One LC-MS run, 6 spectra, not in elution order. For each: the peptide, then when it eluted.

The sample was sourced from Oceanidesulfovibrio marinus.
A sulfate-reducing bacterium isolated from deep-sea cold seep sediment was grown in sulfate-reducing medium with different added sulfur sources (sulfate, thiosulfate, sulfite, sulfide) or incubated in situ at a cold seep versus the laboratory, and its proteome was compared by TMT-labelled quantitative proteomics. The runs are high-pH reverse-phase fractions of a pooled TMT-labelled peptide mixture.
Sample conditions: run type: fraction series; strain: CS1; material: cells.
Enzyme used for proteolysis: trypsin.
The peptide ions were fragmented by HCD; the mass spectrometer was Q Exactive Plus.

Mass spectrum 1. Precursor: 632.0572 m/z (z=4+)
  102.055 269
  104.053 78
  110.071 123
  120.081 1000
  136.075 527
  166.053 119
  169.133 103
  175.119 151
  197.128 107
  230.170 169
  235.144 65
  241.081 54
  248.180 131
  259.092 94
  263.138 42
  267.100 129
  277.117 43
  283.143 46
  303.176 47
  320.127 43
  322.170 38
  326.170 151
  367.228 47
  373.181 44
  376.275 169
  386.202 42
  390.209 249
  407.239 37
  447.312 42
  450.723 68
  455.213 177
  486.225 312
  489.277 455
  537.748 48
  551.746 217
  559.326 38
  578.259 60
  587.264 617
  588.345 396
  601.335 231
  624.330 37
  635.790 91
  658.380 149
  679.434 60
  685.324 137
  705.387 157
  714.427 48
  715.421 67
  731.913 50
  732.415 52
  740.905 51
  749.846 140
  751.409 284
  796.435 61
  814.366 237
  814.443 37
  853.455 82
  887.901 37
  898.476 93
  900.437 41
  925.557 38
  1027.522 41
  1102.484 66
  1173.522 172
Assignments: y1 at 175.119 | y2 at 303.176 | y3 at 390.209 | y4 at 489.277 | y5 at 588.345 | y6 at 751.409 | y7 at 898.476 | y8 at 1027.522 | b4 at 624.330 | b7++ at 486.225 | b8 at 1102.484 | b8++ at 551.746 | b9 at 1173.522 | b9++ at 587.264 | b10++ at 635.790 | b11++ at 685.324 | b12++ at 749.846 | b13++ at 814.366 | b14++ at 887.901 | y3-NH3 at 373.181 | b9-H2O++ at 578.259 | internal PV-CO at 169.133 | internal PV at 197.128 | internal YV-CO at 235.144 | internal EE-H2O at 241.081 | internal EE at 259.092 | internal YV at 263.138 | internal EF at 277.117 | internal PVE at 326.170 | internal PVEE at 455.213 | imm E at 102.055 | imm M at 104.053 | imm H at 110.071 | imm F at 120.081 | imm Y at 136.075 | tag ion at 230.170
Top candidate: [TMT6plex]-EAGHTMDMAPVEEFYVVSQR
Assignment confidence: 0.99
Runners-up: -
tR = 43.3 min

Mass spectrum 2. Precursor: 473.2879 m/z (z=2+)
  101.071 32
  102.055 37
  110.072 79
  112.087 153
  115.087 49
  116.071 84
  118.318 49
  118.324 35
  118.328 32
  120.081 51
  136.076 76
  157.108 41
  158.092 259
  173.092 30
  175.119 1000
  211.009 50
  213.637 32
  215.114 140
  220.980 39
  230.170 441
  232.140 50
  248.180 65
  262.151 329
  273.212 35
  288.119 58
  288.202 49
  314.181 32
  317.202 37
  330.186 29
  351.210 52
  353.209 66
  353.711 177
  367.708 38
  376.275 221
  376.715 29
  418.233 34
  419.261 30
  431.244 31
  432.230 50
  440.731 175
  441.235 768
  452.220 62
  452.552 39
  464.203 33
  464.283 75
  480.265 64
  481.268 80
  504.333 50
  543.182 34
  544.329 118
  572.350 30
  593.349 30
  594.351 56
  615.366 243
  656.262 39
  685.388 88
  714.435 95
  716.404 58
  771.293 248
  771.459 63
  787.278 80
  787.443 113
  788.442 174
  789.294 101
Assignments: y1 at 175.119 | y2 at 232.140 | y6 at 572.350 | b3 at 431.244 | b4 at 544.329 | b5 at 615.366 | b6 at 714.435 | b7 at 771.459 | y1-H2O at 157.108 | y1-NH3 at 158.092 | y2-NH3 at 215.114 | y3-NH3 at 314.181 | precursor-H2O++ at 464.283 | imm R-NH3 at 112.087 | tag ion at 230.170
Top candidate: [TMT6plex]-GSGLAVGR
Assignment confidence: 0.99
Runners-up: -
tR = 15.2 min

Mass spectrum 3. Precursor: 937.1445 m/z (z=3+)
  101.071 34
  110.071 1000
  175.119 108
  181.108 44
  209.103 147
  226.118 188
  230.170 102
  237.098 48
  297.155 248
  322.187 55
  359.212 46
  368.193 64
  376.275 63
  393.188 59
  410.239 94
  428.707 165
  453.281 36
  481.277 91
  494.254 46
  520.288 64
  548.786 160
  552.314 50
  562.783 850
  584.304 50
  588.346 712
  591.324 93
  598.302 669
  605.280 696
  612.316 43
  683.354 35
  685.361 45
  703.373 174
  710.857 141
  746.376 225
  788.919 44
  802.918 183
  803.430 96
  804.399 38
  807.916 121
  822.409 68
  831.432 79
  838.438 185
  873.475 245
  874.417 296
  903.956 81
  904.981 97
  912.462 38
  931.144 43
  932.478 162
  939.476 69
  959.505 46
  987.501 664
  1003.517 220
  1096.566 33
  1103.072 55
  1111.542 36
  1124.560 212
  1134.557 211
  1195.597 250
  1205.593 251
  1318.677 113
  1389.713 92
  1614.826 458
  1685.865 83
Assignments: y1 at 175.119 | y6 at 588.346 | y7 at 703.373 | y8 at 831.432 | y9 at 932.478 | y10 at 1003.517 | y11 at 1134.557 | y12 at 1205.593 | y13 at 1318.677 | y14 at 1389.713 | y16 at 1614.826 | y16++ at 807.916 | y17 at 1685.865 | y22++ at 1103.072 | b1 at 359.212 | b3 at 605.280 | b6 at 874.417 | b7 at 987.501 | b8 at 1124.560 | b8++ at 562.783 | b9 at 1195.597 | b9++ at 598.302 | b11++ at 710.857 | b12++ at 746.376 | b13++ at 802.918 | b14++ at 838.438 | b15++ at 903.956 | b16++ at 939.476 | b19++ at 1111.542 | y7-H2O at 685.361 | y19-H2O++ at 959.505 | a8 at 1096.566 | precursor-H2O+++ at 931.144 | internal HA-CO at 181.108 | internal HA at 209.103 | internal PQ at 226.118 | internal APQ at 297.155 | internal ALH at 322.187 | internal APQA at 368.193 | internal PQAL at 410.239 | internal PQALA at 481.277 | internal PTALH at 520.288 | internal PTALHA at 591.324 | internal PQALAM at 612.316 | imm Q at 101.071 | imm H at 110.071 | tag ion at 230.170
Top candidate: [TMT6plex]-EMDPTALHAPQALAMATQN[Deamidated]GAATLR
Assignment confidence: 0.99
Runners-up: -
tR = 43.0 min

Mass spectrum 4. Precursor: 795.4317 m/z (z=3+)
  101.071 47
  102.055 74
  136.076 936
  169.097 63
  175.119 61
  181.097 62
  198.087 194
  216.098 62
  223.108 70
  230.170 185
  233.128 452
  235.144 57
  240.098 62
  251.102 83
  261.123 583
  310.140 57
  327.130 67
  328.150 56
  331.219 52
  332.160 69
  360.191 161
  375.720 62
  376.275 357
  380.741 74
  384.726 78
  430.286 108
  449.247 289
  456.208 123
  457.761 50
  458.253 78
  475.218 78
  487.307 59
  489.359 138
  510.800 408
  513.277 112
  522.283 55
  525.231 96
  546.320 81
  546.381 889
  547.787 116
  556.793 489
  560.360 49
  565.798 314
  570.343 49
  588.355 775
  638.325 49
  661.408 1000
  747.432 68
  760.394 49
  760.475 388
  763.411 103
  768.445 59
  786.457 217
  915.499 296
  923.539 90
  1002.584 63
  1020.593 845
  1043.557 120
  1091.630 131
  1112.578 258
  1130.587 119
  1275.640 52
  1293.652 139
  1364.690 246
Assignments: y1 at 376.275 | y2 at 489.359 | y3 at 546.381 | y4 at 661.408 | y5 at 760.475 | y5++ at 380.741 | y6 at 923.539 | y7 at 1020.593 | y7++ at 510.800 | y8 at 1091.630 | y8++ at 546.320 | b1 at 331.219 | b2 at 430.286 | b3 at 487.307 | b4 at 588.355 | b6 at 786.457 | b7 at 915.499 | b8 at 1043.557 | b9 at 1130.587 | b10 at 1293.652 | b11 at 1364.690 | b4-H2O at 570.343 | b6-H2O at 768.445 | b9-H2O at 1112.578 | b10-H2O at 1275.640 | a4 at 560.360 | internal AP at 169.097 | internal QS-H2O at 198.087 | internal QS at 216.098 | internal SY-CO at 223.108 | internal PY-CO at 233.128 | internal SY at 251.102 | internal PY at 261.123 | internal PTE-H2O at 310.140 | internal PTE at 328.150 | internal YAP at 332.160 | internal PYV at 360.191 | internal PTEQ at 456.208 | internal PYVN[Deamidated] at 475.218 | imm Q at 101.071 | imm E at 102.055 | imm Y at 136.076 | tag ion at 230.170
Top candidate: [TMT6plex]-TVGTPTEQSYAPYVN[Deamidated]GLK[TMT6plex]
Assignment confidence: 0.99
Runners-up: -
tR = 38.4 min

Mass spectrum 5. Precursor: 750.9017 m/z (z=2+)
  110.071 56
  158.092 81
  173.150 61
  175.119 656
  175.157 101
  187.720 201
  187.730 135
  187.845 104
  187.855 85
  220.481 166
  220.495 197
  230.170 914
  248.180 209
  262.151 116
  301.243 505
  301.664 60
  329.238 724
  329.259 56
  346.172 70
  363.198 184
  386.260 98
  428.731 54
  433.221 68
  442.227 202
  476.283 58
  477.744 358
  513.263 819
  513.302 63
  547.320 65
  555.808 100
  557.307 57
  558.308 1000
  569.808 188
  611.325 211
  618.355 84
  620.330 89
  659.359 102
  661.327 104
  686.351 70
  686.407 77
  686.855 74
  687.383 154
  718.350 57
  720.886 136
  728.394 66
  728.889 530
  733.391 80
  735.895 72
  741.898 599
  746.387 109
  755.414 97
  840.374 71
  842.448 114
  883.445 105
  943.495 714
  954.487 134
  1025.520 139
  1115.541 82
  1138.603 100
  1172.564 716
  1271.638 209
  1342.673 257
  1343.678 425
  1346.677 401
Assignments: y1 at 175.119 | y2 at 262.151 | y3 at 363.198 | y4 at 476.283 | y5 at 547.320 | y6 at 618.355 | y7 at 755.414 | y8 at 842.448 | y9 at 943.495 | y11 at 1115.541 | y12 at 1172.564 | b1 at 329.238 | b2 at 386.260 | b4 at 558.308 | b5 at 659.359 | b6 at 746.387 | b7 at 883.445 | b7++ at 442.227 | b8 at 954.487 | b8++ at 477.744 | b9 at 1025.520 | b9++ at 513.263 | b10 at 1138.603 | b10++ at 569.808 | b11++ at 620.330 | y1-NH3 at 158.092 | y3-NH3 at 346.172 | b7-H2O++ at 433.221 | b11-H2O++ at 611.325 | a1 at 301.243 | precursor-H2O++ at 741.898 | imm H at 110.071 | tag ion at 230.170
Top candidate: [TMT6plex]-VGGDTSHAAITSR
Assignment confidence: 0.99
Runners-up: -
tR = 12.1 min

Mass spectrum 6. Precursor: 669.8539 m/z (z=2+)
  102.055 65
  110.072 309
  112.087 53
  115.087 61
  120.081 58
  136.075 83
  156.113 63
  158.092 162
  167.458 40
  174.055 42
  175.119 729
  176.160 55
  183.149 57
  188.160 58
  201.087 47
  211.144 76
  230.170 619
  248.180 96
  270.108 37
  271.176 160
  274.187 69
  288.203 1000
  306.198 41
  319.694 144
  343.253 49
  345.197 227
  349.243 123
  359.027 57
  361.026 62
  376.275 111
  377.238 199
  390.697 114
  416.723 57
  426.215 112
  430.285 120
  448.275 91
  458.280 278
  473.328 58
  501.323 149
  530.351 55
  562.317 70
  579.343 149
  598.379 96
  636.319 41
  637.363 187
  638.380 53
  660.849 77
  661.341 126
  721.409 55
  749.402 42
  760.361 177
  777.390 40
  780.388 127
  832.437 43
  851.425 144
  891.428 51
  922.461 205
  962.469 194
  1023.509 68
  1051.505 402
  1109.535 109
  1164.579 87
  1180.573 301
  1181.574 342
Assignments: y1 at 175.119 | y2 at 288.203 | y6 at 777.390 | y7 at 891.428 | y8 at 962.469 | b1 at 377.238 | b2 at 448.275 | b3 at 562.317 | b4 at 780.388 | b5 at 851.425 | b6 at 922.461 | b7 at 1051.505 | b8 at 1164.579 | y1-NH3 at 158.092 | y2-NH3 at 271.176 | y6-NH3 at 760.361 | a1 at 349.243 | a7 at 1023.509 | precursor-H2O++ at 660.849 | precursor-NH3++ at 661.341 | internal AE at 201.087 | imm E at 102.055 | imm R-NH3 at 112.087 | imm F at 120.081 | tag ion at 230.170
Top candidate: [TMT6plex]-FANW[Dioxidation]AAELR
Assignment confidence: 0.90
Runners-up: -
tR = 38.2 min